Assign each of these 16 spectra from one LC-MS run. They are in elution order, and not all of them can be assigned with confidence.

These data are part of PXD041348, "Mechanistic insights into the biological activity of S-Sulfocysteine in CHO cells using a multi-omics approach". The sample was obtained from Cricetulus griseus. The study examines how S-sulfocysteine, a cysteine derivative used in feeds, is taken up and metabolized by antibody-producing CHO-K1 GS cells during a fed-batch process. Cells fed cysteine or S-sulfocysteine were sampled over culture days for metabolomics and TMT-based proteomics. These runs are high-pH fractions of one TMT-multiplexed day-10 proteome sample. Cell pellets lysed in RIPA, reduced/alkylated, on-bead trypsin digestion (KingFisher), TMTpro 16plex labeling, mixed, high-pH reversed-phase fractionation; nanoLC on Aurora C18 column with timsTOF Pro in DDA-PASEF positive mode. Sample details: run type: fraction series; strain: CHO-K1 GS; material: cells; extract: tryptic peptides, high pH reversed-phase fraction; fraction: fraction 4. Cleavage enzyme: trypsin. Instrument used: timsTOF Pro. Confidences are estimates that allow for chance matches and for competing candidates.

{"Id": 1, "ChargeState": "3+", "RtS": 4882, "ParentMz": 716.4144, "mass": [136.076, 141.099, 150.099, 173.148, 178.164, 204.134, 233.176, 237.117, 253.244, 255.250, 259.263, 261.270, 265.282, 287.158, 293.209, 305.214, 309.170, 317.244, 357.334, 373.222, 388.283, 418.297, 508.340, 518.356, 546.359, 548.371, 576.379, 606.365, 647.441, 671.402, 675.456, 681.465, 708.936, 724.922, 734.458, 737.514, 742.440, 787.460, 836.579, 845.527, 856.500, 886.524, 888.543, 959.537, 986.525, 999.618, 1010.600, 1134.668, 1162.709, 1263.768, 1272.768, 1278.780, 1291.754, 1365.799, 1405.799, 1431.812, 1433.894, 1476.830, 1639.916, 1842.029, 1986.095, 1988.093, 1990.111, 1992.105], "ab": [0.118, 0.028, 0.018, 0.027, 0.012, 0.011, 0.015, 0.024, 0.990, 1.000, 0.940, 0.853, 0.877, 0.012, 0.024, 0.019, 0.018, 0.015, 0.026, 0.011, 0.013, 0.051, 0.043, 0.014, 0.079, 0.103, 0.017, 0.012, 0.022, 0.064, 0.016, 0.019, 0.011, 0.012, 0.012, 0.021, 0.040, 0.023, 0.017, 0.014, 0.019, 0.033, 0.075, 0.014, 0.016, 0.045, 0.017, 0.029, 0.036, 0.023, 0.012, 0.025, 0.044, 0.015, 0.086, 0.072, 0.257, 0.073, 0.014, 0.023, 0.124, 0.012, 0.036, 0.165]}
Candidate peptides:
* [TMTpro]-K[TMTpro]VYYENAYGK[TMTpro] [90%]
Fragment ions: 136.08 [immonium Y], 1405.80 [b6], 1476.83 [b7], 671.40 [y3], 1291.75 [b5], 508.34 [y2], 742.44 [y4], 1162.71 [b4], 737.51 [b1], 305.21 [intact tag], 836.58 [b2]

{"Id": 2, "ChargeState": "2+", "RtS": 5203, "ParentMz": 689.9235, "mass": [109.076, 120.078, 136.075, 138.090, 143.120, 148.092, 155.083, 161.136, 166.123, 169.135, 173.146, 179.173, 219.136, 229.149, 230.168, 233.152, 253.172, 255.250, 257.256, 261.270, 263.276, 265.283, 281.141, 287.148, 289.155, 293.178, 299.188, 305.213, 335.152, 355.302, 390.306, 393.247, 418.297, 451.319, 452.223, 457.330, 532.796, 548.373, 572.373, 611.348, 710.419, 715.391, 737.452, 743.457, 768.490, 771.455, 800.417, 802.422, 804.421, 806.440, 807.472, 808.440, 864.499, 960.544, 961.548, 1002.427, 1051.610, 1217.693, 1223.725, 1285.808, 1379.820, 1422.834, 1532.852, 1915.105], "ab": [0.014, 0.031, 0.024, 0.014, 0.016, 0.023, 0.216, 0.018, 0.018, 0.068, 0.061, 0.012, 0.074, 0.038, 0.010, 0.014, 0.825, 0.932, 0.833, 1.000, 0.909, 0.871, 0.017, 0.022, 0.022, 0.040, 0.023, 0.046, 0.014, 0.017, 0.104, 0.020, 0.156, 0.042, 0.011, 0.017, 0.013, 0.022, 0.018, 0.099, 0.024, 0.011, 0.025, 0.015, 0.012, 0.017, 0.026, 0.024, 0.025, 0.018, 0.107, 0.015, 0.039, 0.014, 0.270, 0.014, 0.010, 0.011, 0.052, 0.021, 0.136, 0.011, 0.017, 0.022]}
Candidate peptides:
* [TMTpro]-IPGPVC[Carbamidomethyl]K[TMTpro] [90%]
Fragment ions: 961.55 [y6], 418.30 [b1], 807.47 [y4], 390.31 [a1], 611.35 [y2], 305.21 [intact tag], 451.32 [y1], 864.50 [y5], 710.42 [y3], 572.37 [b3], 768.49 [b5]

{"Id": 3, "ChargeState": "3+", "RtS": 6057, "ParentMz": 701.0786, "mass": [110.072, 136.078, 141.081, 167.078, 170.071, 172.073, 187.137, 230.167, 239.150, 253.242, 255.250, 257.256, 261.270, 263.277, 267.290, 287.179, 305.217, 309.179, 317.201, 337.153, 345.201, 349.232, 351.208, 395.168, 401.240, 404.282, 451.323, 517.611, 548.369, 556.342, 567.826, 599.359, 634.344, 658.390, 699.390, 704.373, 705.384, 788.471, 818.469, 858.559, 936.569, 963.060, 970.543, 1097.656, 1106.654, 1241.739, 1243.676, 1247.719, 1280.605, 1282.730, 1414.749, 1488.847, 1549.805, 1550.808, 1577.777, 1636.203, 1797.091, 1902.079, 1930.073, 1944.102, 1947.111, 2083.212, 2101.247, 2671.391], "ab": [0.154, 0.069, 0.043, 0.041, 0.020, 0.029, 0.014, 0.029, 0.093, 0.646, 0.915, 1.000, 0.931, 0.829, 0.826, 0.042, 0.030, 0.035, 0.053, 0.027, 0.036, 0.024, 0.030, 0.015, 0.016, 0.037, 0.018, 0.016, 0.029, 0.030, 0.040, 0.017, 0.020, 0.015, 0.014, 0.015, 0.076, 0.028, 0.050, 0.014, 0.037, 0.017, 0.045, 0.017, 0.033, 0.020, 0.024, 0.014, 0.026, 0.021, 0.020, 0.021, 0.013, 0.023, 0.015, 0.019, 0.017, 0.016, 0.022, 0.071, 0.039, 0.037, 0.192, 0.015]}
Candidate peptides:
* [TMTpro]-SANGAILAYDITK[TMTpro]R [90%]
Fragment ions: 705.38 [b5], 136.08 [immonium Y], 818.47 [b6], 936.57 [y5], 305.22 [intact tag], 634.34 [b4]

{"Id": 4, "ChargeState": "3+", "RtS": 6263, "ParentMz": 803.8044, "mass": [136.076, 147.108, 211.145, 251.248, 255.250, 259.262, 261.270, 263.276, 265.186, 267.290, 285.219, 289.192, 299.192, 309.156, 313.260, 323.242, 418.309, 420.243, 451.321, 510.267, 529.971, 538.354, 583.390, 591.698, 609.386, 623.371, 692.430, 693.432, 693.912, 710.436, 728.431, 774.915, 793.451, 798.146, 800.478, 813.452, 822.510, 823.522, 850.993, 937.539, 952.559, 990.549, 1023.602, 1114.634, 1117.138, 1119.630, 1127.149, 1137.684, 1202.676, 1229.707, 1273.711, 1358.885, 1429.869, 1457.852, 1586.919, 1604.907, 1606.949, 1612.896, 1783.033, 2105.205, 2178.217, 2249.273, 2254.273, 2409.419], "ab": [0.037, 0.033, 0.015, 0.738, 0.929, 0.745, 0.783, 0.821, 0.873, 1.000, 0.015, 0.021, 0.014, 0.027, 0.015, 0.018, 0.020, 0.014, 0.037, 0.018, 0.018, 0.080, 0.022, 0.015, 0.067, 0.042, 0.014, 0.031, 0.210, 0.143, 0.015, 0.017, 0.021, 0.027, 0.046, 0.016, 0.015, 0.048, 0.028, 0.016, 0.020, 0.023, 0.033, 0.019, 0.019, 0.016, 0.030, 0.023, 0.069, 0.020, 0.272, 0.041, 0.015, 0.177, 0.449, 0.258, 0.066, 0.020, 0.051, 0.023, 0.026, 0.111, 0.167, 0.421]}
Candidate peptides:
* [TMTpro]-K[TMTpro]TGSYGALAEITASK[TMTpro] [90%]
Fragment ions: 1586.92 [b10], 2409.42 [prec], 693.91 [b8++], 1457.85 [b9], 710.44 [y4], 538.35 [y2], 609.39 [y3], 1783.03 [b12-H2O], 823.52 [y5], 136.08 [immonium Y], 451.32 [y1], 1023.60 [y7], 798.15 [prec-NH3+++], 952.56 [y6], 1429.87 [a9], 692.43 [y4-H2O]

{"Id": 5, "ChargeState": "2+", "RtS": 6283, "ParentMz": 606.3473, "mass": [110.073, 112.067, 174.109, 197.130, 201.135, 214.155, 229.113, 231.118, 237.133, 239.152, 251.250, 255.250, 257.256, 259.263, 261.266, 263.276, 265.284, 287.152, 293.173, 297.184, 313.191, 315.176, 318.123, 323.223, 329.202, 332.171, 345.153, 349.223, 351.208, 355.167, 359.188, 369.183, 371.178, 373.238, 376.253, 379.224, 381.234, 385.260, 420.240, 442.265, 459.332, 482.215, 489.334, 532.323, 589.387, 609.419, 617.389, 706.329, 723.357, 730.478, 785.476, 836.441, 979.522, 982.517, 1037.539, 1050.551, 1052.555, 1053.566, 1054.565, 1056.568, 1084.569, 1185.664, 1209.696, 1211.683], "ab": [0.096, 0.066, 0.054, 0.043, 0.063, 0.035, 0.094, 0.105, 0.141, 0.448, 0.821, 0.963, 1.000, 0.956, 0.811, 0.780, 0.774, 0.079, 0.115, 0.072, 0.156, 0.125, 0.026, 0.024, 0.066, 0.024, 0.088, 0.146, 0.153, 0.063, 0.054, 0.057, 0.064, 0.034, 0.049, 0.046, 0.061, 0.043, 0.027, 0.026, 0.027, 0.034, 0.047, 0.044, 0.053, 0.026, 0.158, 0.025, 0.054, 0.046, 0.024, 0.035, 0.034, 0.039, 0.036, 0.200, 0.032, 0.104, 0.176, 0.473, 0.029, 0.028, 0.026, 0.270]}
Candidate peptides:
* [TMTpro]-ALQIFC[Carbamidomethyl]R [90%]
Fragment ions: 1211.68 [prec], 617.39 [b3], 723.36 [y5], 376.25 [b1], 489.33 [b2], 730.48 [b4], 836.44 [y6], 482.22 [y3], 318.12 [y2-NH3], 706.33 [y5-NH3]

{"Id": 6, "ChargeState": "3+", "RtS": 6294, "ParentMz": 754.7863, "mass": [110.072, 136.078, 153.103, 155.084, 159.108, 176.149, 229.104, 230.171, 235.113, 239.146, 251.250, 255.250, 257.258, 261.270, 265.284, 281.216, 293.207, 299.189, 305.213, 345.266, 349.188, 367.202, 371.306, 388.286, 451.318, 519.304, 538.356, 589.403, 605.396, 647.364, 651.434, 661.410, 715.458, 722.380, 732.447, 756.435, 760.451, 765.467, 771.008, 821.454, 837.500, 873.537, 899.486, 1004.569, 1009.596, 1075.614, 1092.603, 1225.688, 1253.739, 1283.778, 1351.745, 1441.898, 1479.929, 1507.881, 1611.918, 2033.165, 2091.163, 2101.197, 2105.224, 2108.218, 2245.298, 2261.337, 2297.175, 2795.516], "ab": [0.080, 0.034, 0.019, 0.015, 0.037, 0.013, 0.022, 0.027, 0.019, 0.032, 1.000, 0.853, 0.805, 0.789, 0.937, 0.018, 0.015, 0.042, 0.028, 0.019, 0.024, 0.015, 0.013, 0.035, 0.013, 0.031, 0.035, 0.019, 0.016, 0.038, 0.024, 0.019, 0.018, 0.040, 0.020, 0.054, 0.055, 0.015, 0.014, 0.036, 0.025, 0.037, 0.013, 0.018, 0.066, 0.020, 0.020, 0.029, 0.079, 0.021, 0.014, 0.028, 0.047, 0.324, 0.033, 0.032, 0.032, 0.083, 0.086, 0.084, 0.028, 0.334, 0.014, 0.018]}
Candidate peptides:
* [TMTpro]-GC[Carbamidomethyl]TVVK[TMTpro]PFNLSK[TMTpro] [90%]
Fragment ions: 1253.74 [b6], 1009.60 [y6], 722.38 [b4], 821.45 [b5], 538.36 [y2], 1611.92 [b9], 1441.90 [y7], 305.21 [intact tag], 651.43 [y3], 765.47 [y4], 451.32 [y1]

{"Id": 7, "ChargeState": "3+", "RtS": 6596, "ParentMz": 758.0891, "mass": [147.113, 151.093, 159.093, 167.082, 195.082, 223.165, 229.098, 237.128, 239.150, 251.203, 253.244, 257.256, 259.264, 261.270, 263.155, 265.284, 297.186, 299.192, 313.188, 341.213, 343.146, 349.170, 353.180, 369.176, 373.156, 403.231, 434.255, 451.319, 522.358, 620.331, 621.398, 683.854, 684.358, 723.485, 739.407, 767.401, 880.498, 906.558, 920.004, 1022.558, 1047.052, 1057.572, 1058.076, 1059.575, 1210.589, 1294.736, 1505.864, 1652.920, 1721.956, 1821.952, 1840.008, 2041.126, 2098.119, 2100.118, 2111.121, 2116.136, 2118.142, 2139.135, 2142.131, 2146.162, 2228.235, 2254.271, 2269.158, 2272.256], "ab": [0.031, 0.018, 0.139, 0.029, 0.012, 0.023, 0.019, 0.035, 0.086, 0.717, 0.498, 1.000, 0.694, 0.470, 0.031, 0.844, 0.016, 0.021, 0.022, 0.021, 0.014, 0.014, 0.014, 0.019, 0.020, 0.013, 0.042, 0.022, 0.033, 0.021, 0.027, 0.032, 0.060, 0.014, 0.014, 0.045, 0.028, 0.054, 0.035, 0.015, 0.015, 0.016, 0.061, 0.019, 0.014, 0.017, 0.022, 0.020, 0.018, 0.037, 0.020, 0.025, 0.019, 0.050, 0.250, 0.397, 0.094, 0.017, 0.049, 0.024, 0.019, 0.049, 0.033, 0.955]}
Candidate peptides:
* [TMTpro]-EWFLGASRDPSTVAK[TMTpro] [90%]
Fragment ions: 2272.26 [prec], 159.09 [immonium W], 906.56 [y6], 767.40 [b3], 434.26 [b1], 1821.95 [b14], 920.00 [y14++], 522.36 [y2], 683.85 [b9++], 880.50 [b4], 451.32 [y1], 1505.86 [y12], 620.33 [b2], 1652.92 [y13], 739.41 [a3]

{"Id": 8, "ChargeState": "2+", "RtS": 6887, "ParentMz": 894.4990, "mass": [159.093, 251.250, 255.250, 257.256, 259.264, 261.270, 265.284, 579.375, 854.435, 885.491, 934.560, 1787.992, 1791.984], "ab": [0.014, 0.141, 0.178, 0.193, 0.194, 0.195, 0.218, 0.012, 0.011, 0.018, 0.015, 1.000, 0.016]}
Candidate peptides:
* [TMTpro]-SWFEGQGLAGK[TMTpro] [60%]
* something unlisted [40%]
Fragment ions: 1787.99 [prec], 885.49 [prec-H2O++], 934.56 [y7], 159.09 [immonium W], 579.38 [y3], 854.44 [b4]

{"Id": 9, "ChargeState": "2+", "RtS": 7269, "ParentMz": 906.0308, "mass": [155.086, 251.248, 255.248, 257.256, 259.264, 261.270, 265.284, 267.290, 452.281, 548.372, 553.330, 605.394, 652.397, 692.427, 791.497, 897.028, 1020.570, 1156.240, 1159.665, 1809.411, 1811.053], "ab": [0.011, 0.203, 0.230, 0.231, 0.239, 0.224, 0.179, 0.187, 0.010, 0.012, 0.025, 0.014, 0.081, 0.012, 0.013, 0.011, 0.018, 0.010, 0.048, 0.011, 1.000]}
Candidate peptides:
* [TMTpro]-FTVPGVDVSGPK[TMTpro] [90%]
Fragment ions: 1811.05 [prec], 652.40 [b3], 1159.67 [y9], 553.33 [b2], 1020.57 [b7], 605.39 [y3], 791.50 [y5], 548.37 [y2], 692.43 [y4], 897.03 [prec-H2O++], 452.28 [b1]

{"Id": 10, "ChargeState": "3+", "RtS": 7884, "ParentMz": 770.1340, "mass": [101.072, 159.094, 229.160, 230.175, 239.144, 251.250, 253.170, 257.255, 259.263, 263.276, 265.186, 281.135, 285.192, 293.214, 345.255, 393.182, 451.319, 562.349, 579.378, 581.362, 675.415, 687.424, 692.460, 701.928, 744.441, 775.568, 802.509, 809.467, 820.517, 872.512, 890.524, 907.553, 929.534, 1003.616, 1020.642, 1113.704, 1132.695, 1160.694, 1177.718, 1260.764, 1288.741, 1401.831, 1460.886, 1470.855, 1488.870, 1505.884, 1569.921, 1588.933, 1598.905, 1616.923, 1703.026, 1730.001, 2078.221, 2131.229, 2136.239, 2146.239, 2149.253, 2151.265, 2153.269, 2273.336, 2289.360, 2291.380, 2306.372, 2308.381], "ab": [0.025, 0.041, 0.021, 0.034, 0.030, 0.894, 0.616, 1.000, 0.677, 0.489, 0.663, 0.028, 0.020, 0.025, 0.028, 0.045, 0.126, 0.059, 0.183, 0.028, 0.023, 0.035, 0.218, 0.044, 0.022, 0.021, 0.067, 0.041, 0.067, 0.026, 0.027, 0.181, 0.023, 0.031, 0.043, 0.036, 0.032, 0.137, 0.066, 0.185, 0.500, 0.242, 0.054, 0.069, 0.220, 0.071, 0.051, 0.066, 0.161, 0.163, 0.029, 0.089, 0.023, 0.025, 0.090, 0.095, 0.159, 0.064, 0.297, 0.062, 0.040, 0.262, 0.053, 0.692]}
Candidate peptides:
* [TMTpro]-IRIDSLSAQLSQLQK[TMTpro] [99%]
Fragment ions: 2308.38 [prec], 1288.74 [b9], 1401.83 [b10], 1488.87 [b11], 692.46 [y3], 1260.76 [a9], 579.38 [y2], 907.55 [y5], 1616.92 [b12], 1598.91 [b12-H2O], 1160.69 [b8], 451.32 [y1], 1730.00 [b13], 1470.86 [b11-H2O], 802.51 [b4], 820.52 [y4], 1588.93 [a12], 562.35 [y2-NH3], 1020.64 [y6], 1132.70 [a8], 1003.62 [y6-NH3], 890.52 [y5-NH3], 872.51 [b5-NH3], 101.07 [immonium Q], 929.53 [b14++]

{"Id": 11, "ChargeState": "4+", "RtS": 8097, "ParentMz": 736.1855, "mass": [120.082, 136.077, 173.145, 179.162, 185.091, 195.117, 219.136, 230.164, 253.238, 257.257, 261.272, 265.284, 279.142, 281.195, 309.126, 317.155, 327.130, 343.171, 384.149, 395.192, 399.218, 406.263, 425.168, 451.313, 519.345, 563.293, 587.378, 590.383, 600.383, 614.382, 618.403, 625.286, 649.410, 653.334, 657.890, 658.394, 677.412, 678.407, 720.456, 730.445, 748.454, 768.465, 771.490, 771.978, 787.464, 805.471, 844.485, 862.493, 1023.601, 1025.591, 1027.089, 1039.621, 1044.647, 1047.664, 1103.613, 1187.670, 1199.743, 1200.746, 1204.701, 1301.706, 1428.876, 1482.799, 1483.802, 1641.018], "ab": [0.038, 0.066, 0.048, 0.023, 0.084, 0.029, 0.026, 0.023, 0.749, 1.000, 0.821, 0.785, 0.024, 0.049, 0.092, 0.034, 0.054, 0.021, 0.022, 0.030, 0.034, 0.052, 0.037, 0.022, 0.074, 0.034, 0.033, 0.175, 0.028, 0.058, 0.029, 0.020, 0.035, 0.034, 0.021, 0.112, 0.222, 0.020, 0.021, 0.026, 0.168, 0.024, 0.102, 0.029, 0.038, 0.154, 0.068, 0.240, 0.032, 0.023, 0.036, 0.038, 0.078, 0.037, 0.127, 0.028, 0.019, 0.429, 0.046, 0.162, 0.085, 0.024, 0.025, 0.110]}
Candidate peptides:
* [TMTpro]-TLASAGGPDNLVLLDPGK[TMTpro]YK[TMTpro] [99%]
Fragment ions: 1200.75 [y5], 862.49 [b7], 677.41 [b4], 590.38 [b3], 748.45 [b5], 1301.71 [b11], 805.47 [b6], 658.39 [y6++], 1641.02 [y9], 771.49 [y8++], 1428.88 [y7], 519.35 [b2], 844.49 [b7-H2O], 136.08 [immonium Y], 614.38 [y2], 327.13 [internal PDN], 406.26 [b1], 787.46 [b6-H2O], 587.38 [internal PGK[TMTpro]], 730.45 [b5-H2O], 384.15 [internal GPDN], 451.31 [y1], 720.46 [a5]

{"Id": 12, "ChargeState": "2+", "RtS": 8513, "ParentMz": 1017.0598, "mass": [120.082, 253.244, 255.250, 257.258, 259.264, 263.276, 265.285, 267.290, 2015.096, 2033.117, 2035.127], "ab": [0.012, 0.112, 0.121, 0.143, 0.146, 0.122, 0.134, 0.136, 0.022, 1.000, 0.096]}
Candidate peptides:
* [TMTpro]-WDFSGISVASVEK[TMTpro] [60%]
* something unlisted [40%]
Fragment ions: 2033.12 [prec], 120.08 [immonium F]

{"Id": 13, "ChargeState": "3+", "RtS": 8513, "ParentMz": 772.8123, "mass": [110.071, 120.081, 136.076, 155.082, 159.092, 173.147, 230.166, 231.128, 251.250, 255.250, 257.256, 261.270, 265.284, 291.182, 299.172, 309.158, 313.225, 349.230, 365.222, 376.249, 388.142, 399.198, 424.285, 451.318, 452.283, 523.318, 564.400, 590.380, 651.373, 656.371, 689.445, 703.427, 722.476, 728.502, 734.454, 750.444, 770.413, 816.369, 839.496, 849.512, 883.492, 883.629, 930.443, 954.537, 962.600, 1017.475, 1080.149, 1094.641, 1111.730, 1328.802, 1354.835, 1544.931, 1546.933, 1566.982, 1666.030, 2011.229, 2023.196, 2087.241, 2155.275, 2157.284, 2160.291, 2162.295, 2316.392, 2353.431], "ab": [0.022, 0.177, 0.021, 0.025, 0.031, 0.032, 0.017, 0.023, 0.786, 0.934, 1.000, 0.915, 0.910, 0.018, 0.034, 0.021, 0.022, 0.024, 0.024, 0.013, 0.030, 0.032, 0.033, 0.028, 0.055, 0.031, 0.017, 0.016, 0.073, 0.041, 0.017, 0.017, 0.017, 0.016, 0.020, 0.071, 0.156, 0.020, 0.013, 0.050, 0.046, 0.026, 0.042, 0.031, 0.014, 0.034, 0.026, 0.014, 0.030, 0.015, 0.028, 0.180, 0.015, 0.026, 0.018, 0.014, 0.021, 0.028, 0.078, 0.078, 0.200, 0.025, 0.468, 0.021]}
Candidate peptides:
* [TMTpro]-FAQVVLQDLDK[TMTpro]K[TMTpro] [90%]
Fragment ions: 2316.39 [prec], 120.08 [immonium F], 651.37 [b3], 750.44 [b4], 452.28 [b1], 849.51 [b5], 424.29 [a1], 523.32 [b2], 1111.73 [y4], 451.32 [y1], 1354.84 [y6], 883.63 [y2], 1566.98 [y8], 734.45 [y7++], 1666.03 [y9], 962.60 [b6]
Likely also present: [TMTpro]-FFGNLAVMDSPQQIC[Carbamidomethyl]ER [z=3] - 656.37 [b3], 770.41 [b4], 883.49 [b5], 930.44 [y7], 954.54 [b6], 1017.48 [y8]

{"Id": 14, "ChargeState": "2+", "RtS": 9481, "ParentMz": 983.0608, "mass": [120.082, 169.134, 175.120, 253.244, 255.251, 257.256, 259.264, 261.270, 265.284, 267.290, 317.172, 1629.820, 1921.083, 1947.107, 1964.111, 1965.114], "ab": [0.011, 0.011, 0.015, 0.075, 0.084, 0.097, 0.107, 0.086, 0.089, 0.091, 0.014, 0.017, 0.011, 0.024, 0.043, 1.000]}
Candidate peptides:
* [TMTpro]-ETVNATFPVAIVMLR [60%]
* something unlisted [40%]
Fragment ions: 1965.11 [prec], 175.12 [y1], 120.08 [immonium F]

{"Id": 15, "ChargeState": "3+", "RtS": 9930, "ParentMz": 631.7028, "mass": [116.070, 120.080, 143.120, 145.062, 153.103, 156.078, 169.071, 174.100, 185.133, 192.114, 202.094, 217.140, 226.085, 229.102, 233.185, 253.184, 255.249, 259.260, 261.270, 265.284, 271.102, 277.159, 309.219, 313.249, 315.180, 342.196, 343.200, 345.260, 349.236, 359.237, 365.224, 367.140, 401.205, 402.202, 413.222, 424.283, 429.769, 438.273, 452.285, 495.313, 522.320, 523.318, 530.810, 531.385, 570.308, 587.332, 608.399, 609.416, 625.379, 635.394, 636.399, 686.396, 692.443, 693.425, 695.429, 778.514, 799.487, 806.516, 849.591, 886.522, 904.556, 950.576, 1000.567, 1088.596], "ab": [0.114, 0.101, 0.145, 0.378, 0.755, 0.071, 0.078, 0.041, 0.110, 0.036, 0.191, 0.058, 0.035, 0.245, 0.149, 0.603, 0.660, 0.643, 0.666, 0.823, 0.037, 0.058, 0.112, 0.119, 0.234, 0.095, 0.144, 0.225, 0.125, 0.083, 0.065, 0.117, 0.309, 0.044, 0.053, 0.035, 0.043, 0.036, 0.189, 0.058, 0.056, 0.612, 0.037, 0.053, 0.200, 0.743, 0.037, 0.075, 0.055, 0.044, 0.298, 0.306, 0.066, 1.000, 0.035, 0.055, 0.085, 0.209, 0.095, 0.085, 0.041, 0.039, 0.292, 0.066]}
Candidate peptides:
* [TMTpro]-FALGLSGGSLVPMLAR [99%]
Fragment ions: 693.43 [b4], 587.33 [y5], 523.32 [b2], 686.40 [y6], 636.40 [b3], 1000.57 [y10], 806.52 [b5], 570.31 [y5-NH3], 452.29 [b1], 120.08 [immonium F], 886.52 [y8], 799.49 [y7], 359.24 [y3], 778.51 [a5], 413.22 [internal PMLA], 950.58 [b7], 608.40 [a3], 424.28 [a1]

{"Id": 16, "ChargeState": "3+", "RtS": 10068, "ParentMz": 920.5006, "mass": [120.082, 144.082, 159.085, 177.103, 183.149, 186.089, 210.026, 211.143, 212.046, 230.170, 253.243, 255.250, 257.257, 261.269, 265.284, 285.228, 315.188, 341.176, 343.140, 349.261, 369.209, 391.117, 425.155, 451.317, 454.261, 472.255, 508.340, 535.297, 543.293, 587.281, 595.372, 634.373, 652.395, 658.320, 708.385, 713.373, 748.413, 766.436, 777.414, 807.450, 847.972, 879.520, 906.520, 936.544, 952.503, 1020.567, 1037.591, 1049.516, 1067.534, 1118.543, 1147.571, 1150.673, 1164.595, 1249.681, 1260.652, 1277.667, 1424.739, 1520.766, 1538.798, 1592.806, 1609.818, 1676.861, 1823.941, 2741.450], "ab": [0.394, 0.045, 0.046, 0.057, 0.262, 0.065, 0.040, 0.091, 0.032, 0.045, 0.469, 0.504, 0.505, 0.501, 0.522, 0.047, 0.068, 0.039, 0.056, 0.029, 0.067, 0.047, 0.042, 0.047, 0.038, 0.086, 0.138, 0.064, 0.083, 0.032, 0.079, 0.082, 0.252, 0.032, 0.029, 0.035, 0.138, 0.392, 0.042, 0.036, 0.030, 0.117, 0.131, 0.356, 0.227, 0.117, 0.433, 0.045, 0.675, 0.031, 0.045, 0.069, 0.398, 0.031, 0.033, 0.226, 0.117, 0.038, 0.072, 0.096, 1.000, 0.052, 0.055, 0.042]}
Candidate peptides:
* [TMTpro]-TEVNGFDPLFNAITGLNGSGK[TMTpro] [99%]
Fragment ions: 1609.82 [b12], 1067.53 [b7], 1037.59 [y8], 1164.60 [b8], 120.08 [immonium F], 766.44 [y5], 936.54 [y7], 183.15 [internal PL-CO], 652.40 [y4], 952.50 [b6], 1277.67 [b9], 748.41 [b4], 508.34 [y2], 879.52 [y6], 1020.57 [y8-NH3], 1424.74 [b10], 1592.81 [b12-NH3], 211.14 [internal PL], 472.26 [internal PLFN], 543.29 [internal PLFNA], 634.37 [b3], 595.37 [y3], 1150.67 [y9], 186.09 [internal NA], 535.30 [b2], 1823.94 [b14], 451.32 [y1], 1147.57 [b8-NH3], 1049.52 [b7-H2O], 1520.77 [b11-H2O], 1260.65 [b9-NH3]